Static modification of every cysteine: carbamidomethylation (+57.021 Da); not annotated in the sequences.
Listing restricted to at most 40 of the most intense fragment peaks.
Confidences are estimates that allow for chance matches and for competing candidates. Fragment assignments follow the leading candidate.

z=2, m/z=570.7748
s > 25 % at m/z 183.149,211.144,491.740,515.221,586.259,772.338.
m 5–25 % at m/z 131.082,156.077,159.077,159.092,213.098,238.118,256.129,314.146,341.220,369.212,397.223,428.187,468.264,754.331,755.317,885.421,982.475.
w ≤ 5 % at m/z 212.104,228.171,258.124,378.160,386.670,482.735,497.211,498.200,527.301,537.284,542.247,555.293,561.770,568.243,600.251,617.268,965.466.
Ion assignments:
- a(2), 131.082
- y(1), 156.077
- b(2), 159.077
- imm(W), 159.092
- int. PL-CO, 183.149
- int. PL, 211.144
- y(2), 213.098
- b(3)-H2O, 238.118
- b(3), 256.129
- int. WA, 258.124
- y(3), 314.146
- a(4), 341.220
- b(4), 369.212
- y(7)-NH3++, 378.160
- y(7)++, 386.670
- int. PLW, 397.223
- y(4), 428.187
- int. PLWA, 468.264
- y(9)-H2O++, 482.735
- y(9)++, 491.740
- y(5)-H2O, 497.211
- y(5), 515.221
- a(5), 527.301
- b(5)-H2O, 537.284
- b(5), 555.293
- precursor-H2O++, 561.770
- y(6)-H2O, 568.243
- y(6), 586.259
- y(7)-H2O, 754.331
- y(7)-NH3, 755.317
- y(7), 772.338
- y(8), 885.421
- y(9), 982.475
Likeliest peptide: GTPLWASNTGH, probability 0.99
Monoisotopic mass: 1139.5360 Da | Precursor error: -0.8 ppm | Matched intensity: 97% | Bond coverage: 9 of 10 | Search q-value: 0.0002 | Source protein: DNA, SC005 (AO090005000502, Q2USA8) | Position in protein: 104-114 | Neutral mass: 1139.535 Da

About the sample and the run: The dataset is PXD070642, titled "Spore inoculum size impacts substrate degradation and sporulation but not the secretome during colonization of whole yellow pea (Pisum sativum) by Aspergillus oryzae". Species listed for the study: Lathyrus oleraceus and Aspergillus oryzae RIB40. Experimental condition: material: aqueous extract of colonized pea; time: 7 days; medium: whole yellow pea (solid-state fermentation). Enzyme: trypsin. Data acquired on Orbitrap Exploris 480.